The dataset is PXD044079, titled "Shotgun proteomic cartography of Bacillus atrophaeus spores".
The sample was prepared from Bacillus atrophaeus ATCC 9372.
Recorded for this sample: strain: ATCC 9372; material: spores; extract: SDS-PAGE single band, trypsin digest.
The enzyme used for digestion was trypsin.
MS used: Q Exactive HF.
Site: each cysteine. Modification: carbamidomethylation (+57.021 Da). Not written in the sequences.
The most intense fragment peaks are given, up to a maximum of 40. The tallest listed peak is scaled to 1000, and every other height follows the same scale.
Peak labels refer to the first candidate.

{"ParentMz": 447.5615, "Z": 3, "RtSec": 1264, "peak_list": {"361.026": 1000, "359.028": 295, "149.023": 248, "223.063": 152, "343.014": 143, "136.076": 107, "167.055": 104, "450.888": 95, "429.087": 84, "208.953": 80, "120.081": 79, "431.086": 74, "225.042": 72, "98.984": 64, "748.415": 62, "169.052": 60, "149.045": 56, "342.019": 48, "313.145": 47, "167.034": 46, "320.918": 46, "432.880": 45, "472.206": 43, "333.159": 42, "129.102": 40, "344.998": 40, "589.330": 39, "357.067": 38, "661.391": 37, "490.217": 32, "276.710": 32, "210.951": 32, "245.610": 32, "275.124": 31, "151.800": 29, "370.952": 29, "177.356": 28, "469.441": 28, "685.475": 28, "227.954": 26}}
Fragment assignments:
mz,ion
589.330,y5
275.124,b2 +HH
490.217,b4 +NT
245.610,b4^2+
129.102,y1-H2O
472.206,b4-H2O
136.076,Y immonium
What it could be:
1. HHNTYVTNLNK, probability 0.90
Theoretical neutral mass: 1339.6633 Da | Cleavages seen: 3 of 10 | Protein match: Superoxide dismutase (BATR1942_10825, A0ABM5LYY9) | Location: 31-41 | Organism: Bacillus atrophaeus | Measured neutral mass: 1339.663 Da | Stretches of unproven order: N3-T4, Y5-V6, T7-K11